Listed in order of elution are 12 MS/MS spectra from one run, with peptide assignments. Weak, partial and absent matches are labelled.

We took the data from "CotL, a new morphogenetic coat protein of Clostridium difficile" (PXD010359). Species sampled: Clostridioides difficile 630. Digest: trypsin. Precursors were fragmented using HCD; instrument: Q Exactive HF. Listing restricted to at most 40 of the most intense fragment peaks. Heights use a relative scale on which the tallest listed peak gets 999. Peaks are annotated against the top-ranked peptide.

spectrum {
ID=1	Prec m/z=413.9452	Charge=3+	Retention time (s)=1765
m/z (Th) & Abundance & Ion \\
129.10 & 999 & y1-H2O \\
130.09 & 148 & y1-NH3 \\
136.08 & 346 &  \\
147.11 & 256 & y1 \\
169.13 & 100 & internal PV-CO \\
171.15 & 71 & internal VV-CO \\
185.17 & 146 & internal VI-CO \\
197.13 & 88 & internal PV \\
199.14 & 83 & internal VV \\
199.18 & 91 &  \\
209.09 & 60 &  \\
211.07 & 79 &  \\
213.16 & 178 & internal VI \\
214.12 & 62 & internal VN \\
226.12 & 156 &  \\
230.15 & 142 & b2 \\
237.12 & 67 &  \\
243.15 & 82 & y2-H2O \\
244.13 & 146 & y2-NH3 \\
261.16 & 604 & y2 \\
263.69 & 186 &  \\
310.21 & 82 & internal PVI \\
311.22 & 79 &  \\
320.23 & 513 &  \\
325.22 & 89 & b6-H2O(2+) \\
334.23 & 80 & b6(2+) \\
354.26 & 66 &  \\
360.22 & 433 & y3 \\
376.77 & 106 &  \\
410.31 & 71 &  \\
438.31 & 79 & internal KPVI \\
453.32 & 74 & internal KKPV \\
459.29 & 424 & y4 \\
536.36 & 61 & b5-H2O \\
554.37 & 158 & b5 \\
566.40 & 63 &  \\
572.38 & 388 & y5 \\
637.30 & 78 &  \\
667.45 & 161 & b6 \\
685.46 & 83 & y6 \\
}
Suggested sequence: TKKPVILVVNK with an M+1 precursor (0.99)
Organism: Clostridioides difficile

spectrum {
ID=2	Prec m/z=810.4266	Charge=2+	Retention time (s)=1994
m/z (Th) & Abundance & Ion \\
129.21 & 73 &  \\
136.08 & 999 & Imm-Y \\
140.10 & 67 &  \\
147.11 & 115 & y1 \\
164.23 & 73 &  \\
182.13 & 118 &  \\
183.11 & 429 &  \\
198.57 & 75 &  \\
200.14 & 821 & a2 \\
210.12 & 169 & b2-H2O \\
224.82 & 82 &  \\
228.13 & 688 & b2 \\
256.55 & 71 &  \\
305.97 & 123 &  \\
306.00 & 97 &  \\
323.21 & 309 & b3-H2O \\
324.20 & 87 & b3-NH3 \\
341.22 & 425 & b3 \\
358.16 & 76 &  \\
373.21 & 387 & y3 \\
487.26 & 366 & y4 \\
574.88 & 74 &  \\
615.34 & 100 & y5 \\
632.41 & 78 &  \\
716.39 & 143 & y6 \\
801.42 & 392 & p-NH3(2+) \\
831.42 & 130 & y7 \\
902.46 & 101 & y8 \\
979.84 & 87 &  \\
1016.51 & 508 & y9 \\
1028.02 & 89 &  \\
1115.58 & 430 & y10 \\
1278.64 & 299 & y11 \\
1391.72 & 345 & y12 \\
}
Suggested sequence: QVLYVNADTKNPEK with an M+1 precursor (0.99)
Organism: Clostridioides difficile

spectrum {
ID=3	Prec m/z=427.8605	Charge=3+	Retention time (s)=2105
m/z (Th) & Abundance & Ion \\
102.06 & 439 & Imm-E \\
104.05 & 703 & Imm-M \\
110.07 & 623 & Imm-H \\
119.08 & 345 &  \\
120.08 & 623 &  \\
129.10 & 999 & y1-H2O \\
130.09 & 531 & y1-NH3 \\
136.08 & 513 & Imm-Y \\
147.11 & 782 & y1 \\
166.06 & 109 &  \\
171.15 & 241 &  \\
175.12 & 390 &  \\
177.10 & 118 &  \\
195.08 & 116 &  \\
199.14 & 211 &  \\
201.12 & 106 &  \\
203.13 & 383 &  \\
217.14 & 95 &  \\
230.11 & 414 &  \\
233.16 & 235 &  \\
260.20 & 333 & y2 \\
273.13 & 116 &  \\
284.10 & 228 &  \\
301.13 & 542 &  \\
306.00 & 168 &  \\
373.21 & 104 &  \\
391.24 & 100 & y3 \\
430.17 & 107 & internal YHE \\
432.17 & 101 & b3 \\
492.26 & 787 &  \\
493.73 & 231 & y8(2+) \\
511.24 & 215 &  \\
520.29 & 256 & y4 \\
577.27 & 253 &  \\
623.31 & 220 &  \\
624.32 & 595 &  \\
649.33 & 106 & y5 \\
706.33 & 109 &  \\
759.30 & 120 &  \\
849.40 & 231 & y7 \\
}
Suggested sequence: MYHEAEEMLK with an M+1 precursor (0.99)
Organism: Clostridioides difficile

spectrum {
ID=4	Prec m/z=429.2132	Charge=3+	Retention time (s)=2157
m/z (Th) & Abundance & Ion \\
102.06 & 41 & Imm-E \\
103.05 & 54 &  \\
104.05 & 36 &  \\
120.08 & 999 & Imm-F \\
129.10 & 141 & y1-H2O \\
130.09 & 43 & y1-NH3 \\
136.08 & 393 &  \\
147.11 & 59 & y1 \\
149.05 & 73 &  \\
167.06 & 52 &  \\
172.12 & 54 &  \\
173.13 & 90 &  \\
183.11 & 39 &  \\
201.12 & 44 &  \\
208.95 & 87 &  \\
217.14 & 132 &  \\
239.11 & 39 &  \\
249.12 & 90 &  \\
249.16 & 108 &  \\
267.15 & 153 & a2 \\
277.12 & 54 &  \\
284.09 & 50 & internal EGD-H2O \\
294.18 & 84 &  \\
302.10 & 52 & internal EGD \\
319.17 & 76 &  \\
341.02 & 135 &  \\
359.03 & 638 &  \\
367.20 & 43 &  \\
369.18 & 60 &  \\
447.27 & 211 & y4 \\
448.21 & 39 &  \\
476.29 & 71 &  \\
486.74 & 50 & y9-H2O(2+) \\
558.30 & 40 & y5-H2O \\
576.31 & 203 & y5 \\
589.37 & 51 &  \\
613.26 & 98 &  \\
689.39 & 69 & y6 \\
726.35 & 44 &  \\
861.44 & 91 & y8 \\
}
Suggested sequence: FFEGDIEGSRK with an M+1 precursor (0.99)
Organism: Clostridioides difficile

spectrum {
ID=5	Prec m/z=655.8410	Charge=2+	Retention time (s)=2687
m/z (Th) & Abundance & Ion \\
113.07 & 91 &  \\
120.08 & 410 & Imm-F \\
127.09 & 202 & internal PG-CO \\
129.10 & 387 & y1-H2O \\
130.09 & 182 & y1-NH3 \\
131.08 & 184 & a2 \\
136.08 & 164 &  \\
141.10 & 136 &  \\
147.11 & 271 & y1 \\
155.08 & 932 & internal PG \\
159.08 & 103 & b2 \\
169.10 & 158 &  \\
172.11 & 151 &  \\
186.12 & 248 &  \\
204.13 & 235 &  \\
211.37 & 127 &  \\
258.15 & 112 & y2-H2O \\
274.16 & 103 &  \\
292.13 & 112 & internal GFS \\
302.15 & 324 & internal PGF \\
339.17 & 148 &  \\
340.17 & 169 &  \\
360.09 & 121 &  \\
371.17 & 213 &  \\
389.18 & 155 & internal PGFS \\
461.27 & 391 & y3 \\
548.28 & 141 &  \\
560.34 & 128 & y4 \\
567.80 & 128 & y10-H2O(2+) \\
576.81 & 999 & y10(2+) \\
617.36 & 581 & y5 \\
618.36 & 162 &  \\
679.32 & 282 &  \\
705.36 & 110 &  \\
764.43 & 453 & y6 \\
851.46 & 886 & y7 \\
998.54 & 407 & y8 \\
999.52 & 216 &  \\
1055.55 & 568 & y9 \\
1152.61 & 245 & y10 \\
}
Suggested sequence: GTPGFSFGVK[+57.0215]EK (0.75) or other (0.25)

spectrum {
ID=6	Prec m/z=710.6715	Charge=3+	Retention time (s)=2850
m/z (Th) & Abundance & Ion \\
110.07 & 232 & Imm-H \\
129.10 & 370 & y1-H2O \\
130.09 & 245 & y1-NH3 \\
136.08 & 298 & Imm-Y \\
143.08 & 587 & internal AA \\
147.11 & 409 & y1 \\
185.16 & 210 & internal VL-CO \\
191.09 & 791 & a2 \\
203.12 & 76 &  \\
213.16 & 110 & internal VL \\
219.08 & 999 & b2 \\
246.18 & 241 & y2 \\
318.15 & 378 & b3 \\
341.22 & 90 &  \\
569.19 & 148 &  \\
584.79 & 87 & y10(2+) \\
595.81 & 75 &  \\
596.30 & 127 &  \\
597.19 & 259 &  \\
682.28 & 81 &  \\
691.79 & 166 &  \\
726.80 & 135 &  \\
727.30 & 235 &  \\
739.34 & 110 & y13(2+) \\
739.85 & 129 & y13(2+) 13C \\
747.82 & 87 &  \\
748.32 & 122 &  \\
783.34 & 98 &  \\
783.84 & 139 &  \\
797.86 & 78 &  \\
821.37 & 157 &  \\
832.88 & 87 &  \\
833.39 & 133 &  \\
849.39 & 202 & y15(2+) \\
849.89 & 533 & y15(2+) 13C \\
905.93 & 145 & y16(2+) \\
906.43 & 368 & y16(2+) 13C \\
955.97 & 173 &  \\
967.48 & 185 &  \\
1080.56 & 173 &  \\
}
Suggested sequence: SMVLGYGHDDRVC[+57.0215]SYAAVK with an M+2 precursor (0.90)
Organism: Clostridioides difficile

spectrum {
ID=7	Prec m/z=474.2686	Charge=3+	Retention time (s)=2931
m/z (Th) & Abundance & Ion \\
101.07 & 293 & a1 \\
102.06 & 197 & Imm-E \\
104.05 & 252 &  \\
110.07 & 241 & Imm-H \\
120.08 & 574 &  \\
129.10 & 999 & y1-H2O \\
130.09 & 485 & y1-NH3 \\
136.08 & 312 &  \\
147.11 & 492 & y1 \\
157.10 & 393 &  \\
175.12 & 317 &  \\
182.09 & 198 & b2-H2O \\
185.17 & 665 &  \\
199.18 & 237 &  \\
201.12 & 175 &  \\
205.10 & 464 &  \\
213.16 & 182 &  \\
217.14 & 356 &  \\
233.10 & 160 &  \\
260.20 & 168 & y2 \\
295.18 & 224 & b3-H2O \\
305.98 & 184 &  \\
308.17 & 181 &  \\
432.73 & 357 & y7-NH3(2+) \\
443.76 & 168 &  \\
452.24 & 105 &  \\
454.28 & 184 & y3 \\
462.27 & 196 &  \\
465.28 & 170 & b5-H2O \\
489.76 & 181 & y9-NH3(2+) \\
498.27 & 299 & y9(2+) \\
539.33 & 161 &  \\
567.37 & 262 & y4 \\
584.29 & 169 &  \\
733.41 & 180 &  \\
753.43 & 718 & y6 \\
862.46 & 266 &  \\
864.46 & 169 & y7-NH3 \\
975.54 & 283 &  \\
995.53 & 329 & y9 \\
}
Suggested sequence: QALLGGQGELH[+57.0215]IK (0.90)
Organism: Clostridioides difficile

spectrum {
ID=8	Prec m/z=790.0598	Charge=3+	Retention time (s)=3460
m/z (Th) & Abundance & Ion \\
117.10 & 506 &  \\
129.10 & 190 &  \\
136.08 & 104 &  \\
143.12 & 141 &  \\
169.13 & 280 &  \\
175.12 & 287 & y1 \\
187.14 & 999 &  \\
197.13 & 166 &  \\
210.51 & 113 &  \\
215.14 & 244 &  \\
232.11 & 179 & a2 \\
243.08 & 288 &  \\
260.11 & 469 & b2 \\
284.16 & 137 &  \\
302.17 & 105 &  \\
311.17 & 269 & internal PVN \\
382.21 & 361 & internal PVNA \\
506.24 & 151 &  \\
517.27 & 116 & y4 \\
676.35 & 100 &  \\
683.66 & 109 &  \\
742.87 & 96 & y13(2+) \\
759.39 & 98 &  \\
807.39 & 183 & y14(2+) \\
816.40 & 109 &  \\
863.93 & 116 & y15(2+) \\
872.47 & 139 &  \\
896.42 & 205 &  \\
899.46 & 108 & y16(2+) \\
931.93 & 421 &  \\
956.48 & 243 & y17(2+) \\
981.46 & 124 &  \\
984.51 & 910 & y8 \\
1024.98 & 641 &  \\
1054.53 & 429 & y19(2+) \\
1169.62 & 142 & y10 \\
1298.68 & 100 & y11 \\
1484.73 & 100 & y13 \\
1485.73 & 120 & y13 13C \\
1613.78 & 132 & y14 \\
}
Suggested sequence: VC[+57.0215]PVNAIEGEEGKPQEINLDR with an M+1 precursor (0.99)
Organism: Clostridioides difficile

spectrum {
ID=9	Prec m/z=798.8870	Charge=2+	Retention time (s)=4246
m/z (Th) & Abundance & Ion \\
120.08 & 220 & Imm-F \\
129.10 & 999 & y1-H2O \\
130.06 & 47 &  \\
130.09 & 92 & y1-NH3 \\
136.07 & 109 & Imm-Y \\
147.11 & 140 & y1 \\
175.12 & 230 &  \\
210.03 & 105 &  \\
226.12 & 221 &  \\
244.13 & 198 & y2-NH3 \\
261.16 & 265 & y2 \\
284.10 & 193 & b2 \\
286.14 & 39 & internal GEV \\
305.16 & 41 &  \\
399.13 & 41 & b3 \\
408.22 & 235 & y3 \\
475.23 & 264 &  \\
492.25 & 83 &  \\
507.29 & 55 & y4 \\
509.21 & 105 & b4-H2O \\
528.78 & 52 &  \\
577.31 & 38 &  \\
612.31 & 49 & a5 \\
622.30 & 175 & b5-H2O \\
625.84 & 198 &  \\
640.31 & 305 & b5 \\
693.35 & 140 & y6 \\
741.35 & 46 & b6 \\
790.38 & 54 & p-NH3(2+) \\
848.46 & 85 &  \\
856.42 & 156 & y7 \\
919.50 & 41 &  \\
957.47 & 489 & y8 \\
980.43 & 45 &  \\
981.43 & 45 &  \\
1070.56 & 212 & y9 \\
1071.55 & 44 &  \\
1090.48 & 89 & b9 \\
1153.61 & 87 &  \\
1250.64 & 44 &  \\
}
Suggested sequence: WN[-17.0265]DKITYGEVFNK (0.70) or other (0.30)

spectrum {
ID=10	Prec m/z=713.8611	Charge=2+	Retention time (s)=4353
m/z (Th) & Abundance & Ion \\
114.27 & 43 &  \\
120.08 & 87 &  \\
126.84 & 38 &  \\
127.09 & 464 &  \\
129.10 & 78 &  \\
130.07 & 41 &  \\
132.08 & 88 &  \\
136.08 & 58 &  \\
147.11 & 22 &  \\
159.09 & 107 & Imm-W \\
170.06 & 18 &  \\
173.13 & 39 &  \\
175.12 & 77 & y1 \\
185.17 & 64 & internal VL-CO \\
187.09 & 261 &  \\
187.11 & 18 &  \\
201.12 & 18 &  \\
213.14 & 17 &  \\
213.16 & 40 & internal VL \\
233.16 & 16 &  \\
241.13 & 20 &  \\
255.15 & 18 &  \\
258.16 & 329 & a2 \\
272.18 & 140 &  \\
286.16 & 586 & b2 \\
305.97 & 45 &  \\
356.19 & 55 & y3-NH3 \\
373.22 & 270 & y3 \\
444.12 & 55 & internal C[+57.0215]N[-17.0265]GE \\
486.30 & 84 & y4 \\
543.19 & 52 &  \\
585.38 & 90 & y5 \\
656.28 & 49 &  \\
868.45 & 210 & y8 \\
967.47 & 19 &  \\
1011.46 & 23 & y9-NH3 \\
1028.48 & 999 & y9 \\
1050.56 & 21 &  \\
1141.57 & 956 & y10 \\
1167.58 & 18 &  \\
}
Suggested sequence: VWIC[+57.0215]N[-17.0265]GEVLPTR (0.70) or other (0.30)

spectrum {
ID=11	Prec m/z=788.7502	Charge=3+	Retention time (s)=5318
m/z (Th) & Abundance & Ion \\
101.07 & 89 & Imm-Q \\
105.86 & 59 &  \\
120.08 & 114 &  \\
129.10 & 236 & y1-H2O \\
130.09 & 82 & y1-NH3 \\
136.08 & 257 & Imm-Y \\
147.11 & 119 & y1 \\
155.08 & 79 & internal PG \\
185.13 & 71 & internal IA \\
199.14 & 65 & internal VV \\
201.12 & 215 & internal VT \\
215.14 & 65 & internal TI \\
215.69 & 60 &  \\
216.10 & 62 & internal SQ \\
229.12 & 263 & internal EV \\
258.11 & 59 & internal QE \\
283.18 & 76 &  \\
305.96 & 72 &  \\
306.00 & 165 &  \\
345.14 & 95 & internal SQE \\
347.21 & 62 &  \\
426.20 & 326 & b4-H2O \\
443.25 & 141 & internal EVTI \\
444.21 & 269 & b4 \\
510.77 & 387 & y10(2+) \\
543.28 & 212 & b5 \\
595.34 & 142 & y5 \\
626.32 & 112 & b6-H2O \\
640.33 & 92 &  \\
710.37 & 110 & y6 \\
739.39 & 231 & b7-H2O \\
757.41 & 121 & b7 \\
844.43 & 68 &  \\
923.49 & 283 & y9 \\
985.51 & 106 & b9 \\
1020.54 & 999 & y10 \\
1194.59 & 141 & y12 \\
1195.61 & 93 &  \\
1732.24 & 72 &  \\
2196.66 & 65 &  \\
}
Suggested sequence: VSQEVTIIDIASSPGGVDYSVVK with an M+1 precursor (0.90)
Organism: Clostridioides difficile

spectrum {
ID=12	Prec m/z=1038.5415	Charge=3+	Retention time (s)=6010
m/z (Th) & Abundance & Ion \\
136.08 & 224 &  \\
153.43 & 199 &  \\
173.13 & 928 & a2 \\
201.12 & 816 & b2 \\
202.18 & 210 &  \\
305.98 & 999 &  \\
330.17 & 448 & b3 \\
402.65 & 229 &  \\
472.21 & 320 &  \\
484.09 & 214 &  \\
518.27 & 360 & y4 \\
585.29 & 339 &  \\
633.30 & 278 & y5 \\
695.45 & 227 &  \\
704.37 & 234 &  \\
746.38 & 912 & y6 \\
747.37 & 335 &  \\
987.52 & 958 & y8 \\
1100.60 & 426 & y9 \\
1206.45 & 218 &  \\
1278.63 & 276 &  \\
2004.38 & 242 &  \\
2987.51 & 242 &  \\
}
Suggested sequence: TVEMINEELEKIGAPENLIQILDQQSR with an M+3 precursor (0.85) or other (0.15)
Organism: Clostridioides difficile